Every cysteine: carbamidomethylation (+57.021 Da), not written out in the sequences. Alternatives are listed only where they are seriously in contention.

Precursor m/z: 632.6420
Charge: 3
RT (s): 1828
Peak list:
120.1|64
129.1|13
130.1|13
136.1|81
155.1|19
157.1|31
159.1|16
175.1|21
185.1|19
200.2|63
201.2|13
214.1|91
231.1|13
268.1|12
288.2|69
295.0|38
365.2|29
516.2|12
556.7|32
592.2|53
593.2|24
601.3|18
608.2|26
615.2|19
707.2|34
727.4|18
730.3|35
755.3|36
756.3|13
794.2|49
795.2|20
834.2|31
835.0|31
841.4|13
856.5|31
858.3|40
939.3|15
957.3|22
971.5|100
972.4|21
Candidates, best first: {"ALPPAVWGFYSDGCSIR": "99%"}
Molecular formula: C87H126N22O24S; Error: +0.3 ppm; Share of listed intensity explained: 43%; Bond coverage: 8 of 16; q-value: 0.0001; Organism: Drosophila melanogaster; Observed mass: 1894.904 Da
Fragment ions: imm. Y (136.1) | y2 (288.2) | imm. F (120.1) | y5 (592.2) | y7 (794.2) | y6 (707.2) | a2 (157.1) | y15(2+) (856.5) | y5 iso1 (593.2) | y8 (957.3) | y1 (175.1) | y7 iso1 (795.2) | b2 (185.1) | imm. W (159.1) | b9 or y8-H2O (939.3) | y4(2+) (268.1)

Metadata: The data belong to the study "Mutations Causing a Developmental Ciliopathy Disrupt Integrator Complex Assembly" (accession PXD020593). The study's record names Drosophila melanogaster and Homo sapiens. Recorded for this sample: strain: S2. Digestion: trypsin. Measured on Orbitrap Fusion. Fragments were measured at unit resolution, so match them within 0.5 m/z.